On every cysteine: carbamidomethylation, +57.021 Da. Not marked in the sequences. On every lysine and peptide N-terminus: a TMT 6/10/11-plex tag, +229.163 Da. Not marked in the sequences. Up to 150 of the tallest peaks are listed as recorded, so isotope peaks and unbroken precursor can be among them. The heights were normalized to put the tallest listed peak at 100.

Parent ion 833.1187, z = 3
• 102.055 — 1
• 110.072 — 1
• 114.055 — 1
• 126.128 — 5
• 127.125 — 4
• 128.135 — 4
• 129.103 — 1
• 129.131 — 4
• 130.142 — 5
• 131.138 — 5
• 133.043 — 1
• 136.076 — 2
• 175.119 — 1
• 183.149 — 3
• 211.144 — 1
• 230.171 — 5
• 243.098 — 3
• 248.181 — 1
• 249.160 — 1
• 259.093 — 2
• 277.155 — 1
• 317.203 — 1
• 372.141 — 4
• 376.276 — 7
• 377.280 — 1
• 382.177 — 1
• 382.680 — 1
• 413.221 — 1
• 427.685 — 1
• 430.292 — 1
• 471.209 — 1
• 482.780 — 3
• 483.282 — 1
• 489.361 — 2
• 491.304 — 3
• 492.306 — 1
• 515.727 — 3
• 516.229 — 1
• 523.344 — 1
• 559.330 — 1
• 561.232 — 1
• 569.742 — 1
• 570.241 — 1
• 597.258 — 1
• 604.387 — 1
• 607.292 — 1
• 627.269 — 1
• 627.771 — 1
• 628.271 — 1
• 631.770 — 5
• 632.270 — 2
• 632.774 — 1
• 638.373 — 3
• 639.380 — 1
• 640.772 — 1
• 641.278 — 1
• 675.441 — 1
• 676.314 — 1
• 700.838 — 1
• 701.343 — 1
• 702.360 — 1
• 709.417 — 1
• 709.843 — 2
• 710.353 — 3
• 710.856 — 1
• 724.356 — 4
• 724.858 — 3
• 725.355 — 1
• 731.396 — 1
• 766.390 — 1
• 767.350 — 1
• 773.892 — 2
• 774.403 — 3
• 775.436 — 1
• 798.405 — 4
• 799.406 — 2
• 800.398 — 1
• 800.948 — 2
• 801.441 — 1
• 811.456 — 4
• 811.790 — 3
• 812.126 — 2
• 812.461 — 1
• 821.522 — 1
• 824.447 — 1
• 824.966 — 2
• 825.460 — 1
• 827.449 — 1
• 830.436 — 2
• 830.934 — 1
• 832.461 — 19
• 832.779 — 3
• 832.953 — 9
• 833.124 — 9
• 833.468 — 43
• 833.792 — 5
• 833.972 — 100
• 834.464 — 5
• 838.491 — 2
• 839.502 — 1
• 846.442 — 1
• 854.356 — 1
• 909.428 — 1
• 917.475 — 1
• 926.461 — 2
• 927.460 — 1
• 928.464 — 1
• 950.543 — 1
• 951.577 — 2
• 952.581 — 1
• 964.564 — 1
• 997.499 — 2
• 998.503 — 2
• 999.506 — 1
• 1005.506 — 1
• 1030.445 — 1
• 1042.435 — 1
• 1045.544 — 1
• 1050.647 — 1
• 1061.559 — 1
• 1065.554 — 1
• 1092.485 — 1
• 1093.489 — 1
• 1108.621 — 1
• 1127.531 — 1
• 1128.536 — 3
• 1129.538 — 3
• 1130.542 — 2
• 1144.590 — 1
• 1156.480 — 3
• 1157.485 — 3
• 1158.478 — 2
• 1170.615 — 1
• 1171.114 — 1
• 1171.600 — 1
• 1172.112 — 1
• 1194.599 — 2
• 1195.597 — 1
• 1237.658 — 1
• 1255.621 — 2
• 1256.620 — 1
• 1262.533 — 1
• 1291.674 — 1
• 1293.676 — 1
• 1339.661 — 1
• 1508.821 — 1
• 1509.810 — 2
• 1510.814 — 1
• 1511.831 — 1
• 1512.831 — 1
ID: DKFN(+0.98)ECGHVLYADIK
Assignment confidence: 0.95
PTMs: deamidation on N4
Monoisotopic mass: 2496.3291 Da
Mass error: +2.1 ppm
Annotation: 376.276 = y1 +K | 489.361 = y2 +I | 604.387 = y3 +D | 838.491 = y5 +YA | 951.577 = y6 +L | 1050.647 = y7 +V | 964.564 = b4 | 482.780 = b4^2 | 724.356 = b8^2 | 773.892 = b9^2 +V | 830.436 = b10^2 +L | 1061.559 = b14^2 | 317.203 = a1 | 821.522 = a3 | 827.449 = prec-NH3^3 | 833.124 = prec^3 | 102.055 = imm. E | 110.072 = imm. H | 133.043 = imm. C(cam) | 136.076 = imm. Y | 230.171 = tag ion | 126.128 = reporter | 127.125 = reporter | 128.135 = reporter | 129.131 = reporter | 130.142 = reporter | 131.138 = reporter | 377.280 = y1 M+1 | 483.282 = b4^2 M+1 | 724.858 = b8^2 M+1 | 725.355 = b8^2 M+2 | 830.934 = b10^2 M+1 | 839.502 = y5 M+1 | 952.581 = y6 M+1

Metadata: Sample species: Rattus norvegicus. Sample conditions: material: adenohypophysis; multiplexed conditions: negative control and GnRH (gonadorelin) treated. The protease used was trypsin. The fragmentation method was HCD, and the measurements were made on Q Exactive HF.